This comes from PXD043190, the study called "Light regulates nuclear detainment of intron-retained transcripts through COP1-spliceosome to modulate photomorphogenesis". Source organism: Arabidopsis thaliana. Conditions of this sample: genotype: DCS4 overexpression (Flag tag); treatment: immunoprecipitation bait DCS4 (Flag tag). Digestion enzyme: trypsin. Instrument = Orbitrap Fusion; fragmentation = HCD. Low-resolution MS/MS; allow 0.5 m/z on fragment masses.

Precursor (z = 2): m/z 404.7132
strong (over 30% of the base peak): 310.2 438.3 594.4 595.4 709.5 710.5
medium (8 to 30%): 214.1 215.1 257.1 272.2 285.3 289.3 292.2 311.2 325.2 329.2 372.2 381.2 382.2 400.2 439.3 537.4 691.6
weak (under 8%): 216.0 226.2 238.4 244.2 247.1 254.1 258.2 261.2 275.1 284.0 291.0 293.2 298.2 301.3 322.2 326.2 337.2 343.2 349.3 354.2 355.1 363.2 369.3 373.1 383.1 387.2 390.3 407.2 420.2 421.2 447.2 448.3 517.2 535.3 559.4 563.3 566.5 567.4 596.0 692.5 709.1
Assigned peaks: b2 (215.1); a3 (244.2); b3-H2O (254.1); b3 (272.2); y2-H2O (292.2); y2 (310.2); y3-H2O (363.2); y3 (381.2); y4 (438.3); y4 13C (439.3); y5 (537.4); y6 (594.4); y6 13C (595.4); y7 (709.5); y7 13C (710.5)
Peptide matches:
1. VDGVGAYK (prob. 99%)
Monoisotopic mass: 807.4127 Da; Share of listed intensity explained: 62%; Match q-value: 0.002; Cleavage: one end was not made by the enzyme; Order not fixed by the main ion series: Y7-K8